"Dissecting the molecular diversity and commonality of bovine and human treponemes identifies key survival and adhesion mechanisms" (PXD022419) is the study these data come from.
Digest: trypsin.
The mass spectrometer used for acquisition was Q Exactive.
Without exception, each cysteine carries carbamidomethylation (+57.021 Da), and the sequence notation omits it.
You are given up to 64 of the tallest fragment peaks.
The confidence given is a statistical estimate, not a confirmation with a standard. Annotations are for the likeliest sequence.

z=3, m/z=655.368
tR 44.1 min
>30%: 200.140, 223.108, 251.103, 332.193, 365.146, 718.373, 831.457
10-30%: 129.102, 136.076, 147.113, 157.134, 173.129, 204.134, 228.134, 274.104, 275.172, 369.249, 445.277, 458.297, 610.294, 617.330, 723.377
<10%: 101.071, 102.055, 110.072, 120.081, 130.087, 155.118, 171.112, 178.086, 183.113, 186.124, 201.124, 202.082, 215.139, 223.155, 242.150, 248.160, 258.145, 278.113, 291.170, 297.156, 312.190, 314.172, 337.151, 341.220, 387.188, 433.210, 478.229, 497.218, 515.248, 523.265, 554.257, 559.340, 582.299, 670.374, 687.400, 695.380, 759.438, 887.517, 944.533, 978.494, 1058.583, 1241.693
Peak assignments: y1 = 147.113, y2 = 248.160, y4 = 458.297, y5 = 559.340, y6 = 687.400, y8 = 887.517, y12 = 1241.693, b2 = 201.124, b3 = 258.145, b6 = 610.294, b7 = 723.377, b10 = 978.494, y1-18 = 129.102, y1-17 = 130.087, y6-17 = 670.374, b2-18 = 183.113, a2 = 173.129, a6 = 582.299, a7 = 695.380, Imm-Q = 101.071, Imm-H = 110.072
First choice: LSGTNHIPSAVSLQTPLTK, probability 0.99
PTMs: none
Chemical formula: C86H146N24O28
Calculated mass: 1963.0738 Da
Cleavages seen: 11 of 18
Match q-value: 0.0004
Source protein: Inosine 5-monophosphate dehydrogenase (guaB, S6A7W8)
Residues: 21-39